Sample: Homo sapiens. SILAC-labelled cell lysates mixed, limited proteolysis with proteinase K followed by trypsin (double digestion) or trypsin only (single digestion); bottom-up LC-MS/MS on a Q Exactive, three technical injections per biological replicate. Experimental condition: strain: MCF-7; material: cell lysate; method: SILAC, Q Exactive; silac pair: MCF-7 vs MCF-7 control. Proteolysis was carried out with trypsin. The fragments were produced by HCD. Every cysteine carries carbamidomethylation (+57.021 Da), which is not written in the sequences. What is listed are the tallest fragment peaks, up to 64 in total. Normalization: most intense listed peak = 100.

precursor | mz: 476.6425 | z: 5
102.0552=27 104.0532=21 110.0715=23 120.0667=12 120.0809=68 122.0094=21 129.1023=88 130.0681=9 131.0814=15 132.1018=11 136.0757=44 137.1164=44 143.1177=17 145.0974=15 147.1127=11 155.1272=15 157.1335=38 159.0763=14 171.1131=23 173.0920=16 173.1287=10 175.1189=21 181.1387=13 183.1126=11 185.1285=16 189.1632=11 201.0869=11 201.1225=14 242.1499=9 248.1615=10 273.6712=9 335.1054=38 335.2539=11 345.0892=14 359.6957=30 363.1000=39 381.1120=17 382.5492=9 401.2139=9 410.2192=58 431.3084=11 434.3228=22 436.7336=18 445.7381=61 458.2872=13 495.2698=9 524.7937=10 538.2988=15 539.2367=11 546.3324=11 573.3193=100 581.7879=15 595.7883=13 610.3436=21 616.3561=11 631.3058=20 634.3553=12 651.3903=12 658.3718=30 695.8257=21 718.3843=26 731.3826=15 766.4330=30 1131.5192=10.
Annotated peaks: y1 +R 175.1189 | y3 +KK 431.3084 | y4 +D 546.3324 | y4 2+ 273.6712 | y6 +GD 718.3843 | y6 2+ 359.6957 | y7 2+ +T 410.2192 | y8 2+ +A 445.7381 | y9 2+ +V 495.2698 | b9 2+ 595.7883 | b10 2+ +A 631.3058 | b11 2+ +E 695.8257 | y7-H2O 2+ 401.2139 | y8-H2O 2+ 436.7336 | E immonium 102.0552 | M immonium 104.0532 | Y immonium 136.0757
Best hit: MKGDYYRYLAEVATGDDKKR 99%
Modifications: none
Formula: C104H163N29O33S
Theoretical neutral mass: 2378.1689 Da
Mass error: +3.0 ppm
Bonds covered: 9 of 19
From protein: 14-3-3 protein sigma (SFN, P31947)
Organism: Homo sapiens
Stretches of unproven order: M1-L9, G15-D16